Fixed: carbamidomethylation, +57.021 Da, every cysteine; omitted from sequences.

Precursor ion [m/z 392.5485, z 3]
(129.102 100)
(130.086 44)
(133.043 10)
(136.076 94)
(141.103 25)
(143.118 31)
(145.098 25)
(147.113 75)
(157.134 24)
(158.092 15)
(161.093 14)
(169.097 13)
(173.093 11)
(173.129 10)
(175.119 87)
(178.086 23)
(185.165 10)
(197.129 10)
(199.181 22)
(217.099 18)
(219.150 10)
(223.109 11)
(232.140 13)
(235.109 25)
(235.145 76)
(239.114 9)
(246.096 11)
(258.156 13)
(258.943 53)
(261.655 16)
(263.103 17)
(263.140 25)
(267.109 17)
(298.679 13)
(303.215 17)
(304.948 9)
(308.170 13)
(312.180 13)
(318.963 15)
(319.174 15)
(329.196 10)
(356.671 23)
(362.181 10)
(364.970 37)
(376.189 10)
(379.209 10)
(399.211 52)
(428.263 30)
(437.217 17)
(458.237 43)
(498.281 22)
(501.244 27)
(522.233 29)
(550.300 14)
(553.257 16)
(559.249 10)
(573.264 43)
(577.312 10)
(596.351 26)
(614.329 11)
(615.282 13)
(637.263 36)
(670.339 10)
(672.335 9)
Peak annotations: 175.12 y1 +R, 312.18 y2 +H, 399.21 y3 +S, 498.28 y4 +V, 308.17 b3 +AVH, 437.22 b4 +E, 550.30 b5 +L, 158.09 y1-NH3, 143.12 a2
Hits:
1) AVHELQVSHR, 99%
Molecular formula: C50H82N18O15
Calculated mass: 1174.6207 Da
Mass error: +2.5 ppm
Explained intensity: 17%
Cleavages seen: 7 of 9
Source protein: Tetratricopeptide repeat protein 21A/21B fourth ARM domain-containing protein (A0A8R2R9N9)
Residues: 780-789
Protein's organism: Bombyx mori
Neutral mass: 1174.624 Da
Stretches of unproven order: A1-H3

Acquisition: Organism(s): Bombyx mori. Conditions of this sample: material: whole animal; time: pupa, day 3 post-pupation; stage: pupa. The protein sample was treated with trypsin for digestion. Data were collected with HCD fragmentation on Orbitrap Exploris 480.